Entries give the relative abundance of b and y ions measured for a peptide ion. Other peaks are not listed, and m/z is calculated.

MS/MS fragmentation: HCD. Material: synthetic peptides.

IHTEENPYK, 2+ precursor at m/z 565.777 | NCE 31
147.113 15 y(1)
251.150 79 b(2)
310.176 7 y(2)
352.198 6 b(3)
362.667 2 b(6)++
407.229 40 y(3)
481.241 1 b(4)
509.235 87 y(8)++
521.272 11 y(4)
610.283 3 b(5)
650.314 9 y(5)
724.326 19 b(6)
779.357 14 y(6)
821.379 2 b(7)
880.405 100 y(7)
984.442 2 b(8)
1017.464 6 y(8)

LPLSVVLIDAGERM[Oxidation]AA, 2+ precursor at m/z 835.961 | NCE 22
161.092 2 y(2)
211.144 14 b(2)
308.127 10 y(3)
324.228 13 b(3)
411.260 13 b(4)
464.229 17 y(4)
510.329 36 b(5)
593.271 11 y(5)
609.397 59 b(6)
650.293 35 y(6)
682.401 8 b(13)++
721.330 43 y(7)
722.481 53 b(7)
730.893 4 y(14)++
755.919 50 b(14)++
779.419 32 y(15)++
791.437 100 b(15)++
949.441 66 y(9)
1021.629 15 b(10)
1062.525 62 y(10)
1078.651 5 b(11)
1161.593 64 y(11)
1207.693 8 b(12)
1260.662 10 y(12)
1347.694 13 y(13)
1363.794 5 b(13)
1460.778 3 y(14)

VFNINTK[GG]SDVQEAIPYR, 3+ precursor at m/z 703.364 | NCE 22
175.119 10 y(1)
247.144 42 b(2)
361.187 41 b(3)
435.235 100 y(3)
438.732 12 y(7)++
474.271 22 b(4)
548.319 31 y(4)
589.296 12 y(10)++
619.356 43 y(5)
689.362 26 b(6)
710.365 16 y(11)++
745.368 17 b(12)++
748.399 63 y(6)
760.889 14 y(12)++
780.886 16 b(13)++
817.910 50 y(13)++
837.428 15 b(14)++
874.452 30 y(14)++
876.457 35 y(7)
931.474 76 y(15)++
1090.553 18 y(9)
1177.585 11 y(10)

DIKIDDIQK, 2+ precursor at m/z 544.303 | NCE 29
147.113 26 y(1)
229.118 12 b(2)
275.171 15 y(2)
357.213 8 b(3)
388.255 20 y(3)
430.248 100 y(7)++
470.297 14 b(4)
486.790 57 y(8)++
503.282 13 y(4)
585.324 23 b(5)
618.309 41 y(5)
700.351 27 b(6)
731.393 89 y(6)
813.435 10 b(7)
859.488 44 y(7)
941.494 6 b(8)

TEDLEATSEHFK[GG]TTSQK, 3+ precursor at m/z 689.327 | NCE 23
147.113 2 y(1)
231.098 29 b(2)
346.124 20 b(3)
459.209 6 b(4)
545.786 1 y(8)++
564.299 1 y(5)
588.251 5 b(5)
610.307 2 y(9)++
653.823 7 y(10)++
659.288 2 b(6)
704.347 15 y(11)++
739.865 35 y(12)++
804.387 41 y(13)++
806.437 1 y(6)
860.929 22 y(14)++
918.442 100 y(15)++
953.505 2 y(7)
982.963 7 y(16)++

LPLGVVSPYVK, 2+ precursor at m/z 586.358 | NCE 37
147.113 38 y(1)
211.144 88 b(2)
246.181 40 y(2)
324.228 6 b(3)
381.250 12 b(4)
409.245 8 y(3)
480.318 8 b(5)
506.297 100 y(4)
529.816 16 y(10)++
579.386 4 b(6)
593.329 51 y(5)
666.419 7 b(7)
692.398 40 y(6)
791.466 10 y(7)
848.488 92 y(8)
926.535 4 b(9)
961.572 42 y(9)
1058.625 9 y(10)

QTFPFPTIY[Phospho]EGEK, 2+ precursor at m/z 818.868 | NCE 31
147.113 8 y(1)
230.114 24 b(2)
377.182 9 b(3)
462.219 6 y(4)
508.720 17 y(8)++
582.255 4 y(9)++
704.315 19 y(11)++
705.249 20 y(5)
919.381 8 y(7)
1016.434 100 y(8)
1163.502 20 y(9)
1260.555 69 y(10)

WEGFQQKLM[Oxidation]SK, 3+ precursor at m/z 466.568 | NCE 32
147.113 38 y(1)
234.145 67 y(2)
311.683 4 y(5)++
316.129 40 b(2)
373.151 4 b(3)
375.713 2 y(6)++
381.180 49 y(3)
439.742 16 y(7)++
494.264 84 y(4)
513.276 31 y(8)++
520.219 18 b(4)
541.787 100 y(9)++
606.308 84 y(10)++
622.359 60 y(5)
626.295 2 b(10)++
648.278 4 b(5)
750.418 44 y(6)
878.476 20 y(7)

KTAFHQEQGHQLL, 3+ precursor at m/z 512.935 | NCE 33
132.102 36 y(1)
230.150 2 b(2)
245.186 25 y(2)
293.161 8 b(5)++
348.195 2 y(6)++
357.190 5 b(6)++
373.245 4 y(3)
421.711 7 b(7)++
448.255 6 b(4)
510.303 3 y(4)
514.251 4 b(9)++
545.275 7 y(9)++
582.781 100 b(10)++
585.314 21 b(5)
618.810 3 y(10)++
646.810 39 b(11)++
654.328 9 y(11)++
695.383 4 y(6)
703.352 4 b(12)++
704.852 23 y(12)++
713.373 4 b(6)
824.426 5 y(7)
952.485 5 y(8)
970.474 2 b(8)
1027.496 6 b(9)
1164.554 3 b(10)

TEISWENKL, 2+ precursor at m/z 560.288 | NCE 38
132.102 5 y(1)
231.098 100 b(2)
260.197 19 y(2)
344.182 4 b(3)
374.240 20 y(3)
431.214 1 b(4)
503.282 11 y(4)
689.362 9 y(5)
776.394 22 y(6)
889.478 10 y(7)

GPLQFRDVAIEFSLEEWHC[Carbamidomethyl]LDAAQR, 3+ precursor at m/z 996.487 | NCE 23
445.252 100 y(4)
833.393 50 y(7)
970.452 50 y(8)
1272.105 50 b(21)++

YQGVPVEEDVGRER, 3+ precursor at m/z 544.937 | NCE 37
175.119 10 y(1)
292.129 19 b(2)
304.162 2 y(2)
308.680 19 y(5)++
349.151 19 b(3)
366.193 4 y(6)++
430.715 8 y(7)++
495.236 6 y(8)++
517.284 2 y(4)
544.770 7 y(9)++
545.272 4 b(5)
593.297 100 y(10)++
616.353 14 y(5)
642.831 4 y(11)++
671.341 41 y(12)++
731.379 3 y(6)
735.371 3 y(13)++
860.422 2 y(7)
989.465 4 y(8)
1088.533 2 y(9)
1185.586 3 y(10)